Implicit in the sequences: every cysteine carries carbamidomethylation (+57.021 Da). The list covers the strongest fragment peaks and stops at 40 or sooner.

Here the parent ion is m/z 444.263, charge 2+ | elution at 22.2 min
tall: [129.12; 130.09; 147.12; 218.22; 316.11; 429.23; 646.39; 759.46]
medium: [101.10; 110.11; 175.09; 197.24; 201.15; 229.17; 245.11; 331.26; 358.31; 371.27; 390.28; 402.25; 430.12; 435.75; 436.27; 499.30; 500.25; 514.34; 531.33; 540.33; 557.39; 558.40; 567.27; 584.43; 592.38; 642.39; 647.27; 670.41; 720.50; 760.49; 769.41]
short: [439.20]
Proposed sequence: KLDEALAK
Probability: 0.99
Mods: none
Formula: C39H70N10O13
Monoisotopic mass: 886.5124 Da
Share of listed intensity explained: 58%
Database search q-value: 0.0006
Neutral mass: 886.511 Da
Order taken from the database: none
Assignments:
147.12  y1
218.22  y2
331.26  y3
402.25  y4
531.33  y5
646.39  y6
759.46  y7
557.39  b5
670.41  b6
129.12  y1-H2O
201.15  y2-NH3
514.34  y5-NH3
540.33  b5-NH3
101.10  a1
642.39  a6
371.27  b7^2+ or y7-H2O^2+
647.27  y6 isotope
760.49  y7 isotope

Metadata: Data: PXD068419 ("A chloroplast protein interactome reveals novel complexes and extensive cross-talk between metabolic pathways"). Biological source: Chlamydomonas reinhardtii. The sample: material: cells; genotype: expressing Venus-3xFLAG-tagged chloroplast protein; treatment: anti-FLAG affinity purification; medium: TP medium, air bubbling, 150 umol photons m-2 s-1 light; extract: FLAG pull-down eluate, in-gel tryptic digest. Protease: trypsin. Spectra were acquired on Orbitrap Fusion Lumos. Fragment m/z values are accurate only to about 0.5.